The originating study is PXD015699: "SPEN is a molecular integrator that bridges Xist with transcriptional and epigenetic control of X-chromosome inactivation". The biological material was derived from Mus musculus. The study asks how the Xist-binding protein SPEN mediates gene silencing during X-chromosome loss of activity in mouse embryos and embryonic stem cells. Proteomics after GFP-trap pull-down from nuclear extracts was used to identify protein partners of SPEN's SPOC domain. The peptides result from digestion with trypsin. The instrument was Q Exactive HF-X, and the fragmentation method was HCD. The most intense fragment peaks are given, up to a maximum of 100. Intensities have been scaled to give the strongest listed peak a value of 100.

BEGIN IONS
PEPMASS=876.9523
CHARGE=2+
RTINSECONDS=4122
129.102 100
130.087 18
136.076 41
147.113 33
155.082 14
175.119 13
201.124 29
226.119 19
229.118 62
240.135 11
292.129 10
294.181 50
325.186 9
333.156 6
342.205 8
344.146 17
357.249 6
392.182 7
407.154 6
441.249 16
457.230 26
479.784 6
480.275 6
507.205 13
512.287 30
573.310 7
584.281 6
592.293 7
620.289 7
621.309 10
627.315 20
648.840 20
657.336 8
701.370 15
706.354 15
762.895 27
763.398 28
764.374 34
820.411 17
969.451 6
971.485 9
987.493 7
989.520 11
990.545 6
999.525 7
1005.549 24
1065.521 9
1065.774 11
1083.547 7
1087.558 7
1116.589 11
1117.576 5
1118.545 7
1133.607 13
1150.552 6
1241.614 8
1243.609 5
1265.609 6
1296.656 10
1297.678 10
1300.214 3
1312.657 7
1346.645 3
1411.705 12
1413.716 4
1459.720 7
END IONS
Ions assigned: 147.113 is y1 +K; 294.181 is y2 +F; 441.249 is y3 +F; 512.287 is y4 +A; 627.315 is y5 +D; 764.374 is y6 +H; 1005.549 is y8 +KL; 1133.607 is y9 +Q; 648.840 is y10 2+ +Y; 1411.705 is y11 +D; 706.354 is y11 2+; 762.895 is y12 2+ +I; 820.411 is y13 2+ +D; 229.118 is b2 +ID; 342.205 is b3 +I; 457.230 is b4 +D; 620.289 is b5 +Y; 989.520 is b8 +QKL; 1241.614 is b10 +HD; 621.309 is b10 2+; 1312.657 is b11 +A; 1459.720 is b12 +F; 129.102 is y1-H2O; 130.087 is y1-NH3; 1116.589 is y9-NH3; 201.124 is a2; 292.129 is int YQ; 344.146 is int DID; 392.182 is int IDY; 407.154 is int DYQ; 507.205 is int DIDY; 136.076 is imm. Y; 763.398 is y12 2+ iso1
Possible peptides:
1) IDIDYQKLHDAFFK (almost certain)
Modifications: none
Mass error: +1.0 ppm
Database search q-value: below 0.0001
Protein match: Splicing factor 3B subunit 2 (Sf3b2, Q3UJB0)
Residues: 547-560
Taxon: Mus musculus
Neutral mass: 1751.890 Da
Order not fixed by the main ion series: K7-L8